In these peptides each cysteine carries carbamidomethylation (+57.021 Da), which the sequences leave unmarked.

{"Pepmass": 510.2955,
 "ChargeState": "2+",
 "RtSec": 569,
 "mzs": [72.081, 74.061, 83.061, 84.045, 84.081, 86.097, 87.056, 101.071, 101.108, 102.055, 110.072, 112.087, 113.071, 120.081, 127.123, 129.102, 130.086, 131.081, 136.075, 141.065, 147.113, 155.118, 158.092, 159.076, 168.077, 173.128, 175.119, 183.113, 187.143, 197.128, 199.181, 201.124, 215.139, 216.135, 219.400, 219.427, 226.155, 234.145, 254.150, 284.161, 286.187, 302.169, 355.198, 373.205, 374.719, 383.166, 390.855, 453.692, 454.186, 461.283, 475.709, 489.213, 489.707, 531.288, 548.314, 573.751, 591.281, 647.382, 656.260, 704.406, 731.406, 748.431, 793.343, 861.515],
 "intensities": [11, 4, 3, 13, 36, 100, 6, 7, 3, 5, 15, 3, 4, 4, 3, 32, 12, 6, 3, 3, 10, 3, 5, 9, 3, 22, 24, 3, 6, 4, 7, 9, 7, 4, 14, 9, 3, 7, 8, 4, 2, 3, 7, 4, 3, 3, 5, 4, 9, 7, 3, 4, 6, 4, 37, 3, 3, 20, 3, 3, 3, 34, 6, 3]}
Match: ASITVSGTKR (confidence 99%)
PTMs: none | Formula: C42H78N14O15 | Monoisotopic mass: 1018.5771 Da | Intensity explained: 65% | Bond coverage: 6 of 9 | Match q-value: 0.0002 | Protein match: RNA-binding protein SRO9 (SRO9, P25567) | Protein positions: 85-94 | Species: Saccharomyces cerevisiae | Order not fixed by the main ion series: A1-S2, G7-K9
Ions assigned:
ion	m/z
immonium V	72.081
immonium T	74.061
immonium K-NH3	84.081
immonium L/I	86.097
immonium K	101.108
immonium R-NH3	112.087
a(2)	131.081
b(2)-H2O	141.065
y(1)-NH3	158.092
b(2)	159.076
int(SI-CO)	173.128
y(1)	175.119
int(SI-H2O)	183.113
int(IT-CO)	187.143
int(IT-H2O)	197.128
int(SI)	201.124
int(IT)	215.139
b(3)-H2O	254.150
int(SIT-H2O)	284.161
y(2)-NH3	286.187
int(SIT)	302.169
b(4)-H2O	355.198
b(4)	373.205
y(7)++	374.719
y(4)	461.283
y(5)-NH3	531.288
y(5)	548.314
y(6)	647.382
y(7)-NH3	731.406
y(7)	748.431
y(8)	861.515

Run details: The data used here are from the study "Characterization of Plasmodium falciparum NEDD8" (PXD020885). Sample organism: Saccharomyces cerevisiae. Sample details: strain: BY4741; material: anti-HA immunoprecipitate of cell lysate; genotype: rub1 deletion expressing HA-tagged P. falciparum NEDD8; treatment: anti-HA immunoprecipitation; medium: YPD; extract: in-gel tryptic digest. Proteolytic enzyme: trypsin. The instrument in this experiment was Q Exactive HF; ions were fragmented by HCD.